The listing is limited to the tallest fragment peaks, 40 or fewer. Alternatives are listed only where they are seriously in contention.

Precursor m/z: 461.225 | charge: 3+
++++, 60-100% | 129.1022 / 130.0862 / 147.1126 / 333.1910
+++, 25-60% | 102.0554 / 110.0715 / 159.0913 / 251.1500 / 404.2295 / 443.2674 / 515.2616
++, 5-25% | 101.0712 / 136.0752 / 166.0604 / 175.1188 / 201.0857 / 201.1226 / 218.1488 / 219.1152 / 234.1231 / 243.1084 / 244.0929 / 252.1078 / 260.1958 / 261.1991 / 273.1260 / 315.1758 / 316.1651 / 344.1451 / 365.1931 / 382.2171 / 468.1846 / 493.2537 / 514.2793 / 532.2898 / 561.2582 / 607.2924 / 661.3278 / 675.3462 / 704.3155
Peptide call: IHNQNNEQAWK - almost certain
Chemical formula: C59H88N20O19
Explained intensity: 73%
Bonds covered: 9 of 10
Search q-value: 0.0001
Source protein: Holocytochrome c-type synthase (Hccs, P53702)
Residues: 157-167
Organism: Mus musculus
Peak annotations:
imm. Q: 101.0712
imm. E: 102.0554
imm. H: 110.0715
y1-H2O: 129.1022
y1-NH3: 130.0862
y1: 147.1126
imm. W: 159.0913
NQ internal: 243.1084
NE internal: 244.0929
b2: 251.1500
HN internal: 252.1078
y2-NH3: 316.1651
y2: 333.1910
b3: 365.1931
y3: 404.2295
b4: 493.2537
y4-H2O: 514.2793
y4-NH3: 515.2616
y4: 532.2898
b5: 607.2924
y5: 661.3278
b6-NH3: 704.3155

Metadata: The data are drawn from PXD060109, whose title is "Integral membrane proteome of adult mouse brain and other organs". The sample comes from Mus musculus. Sample details: genotype: wild type; material: lung; extract: integral membrane fraction (carbonate-extracted); time: adult. The sample was digested using trypsin.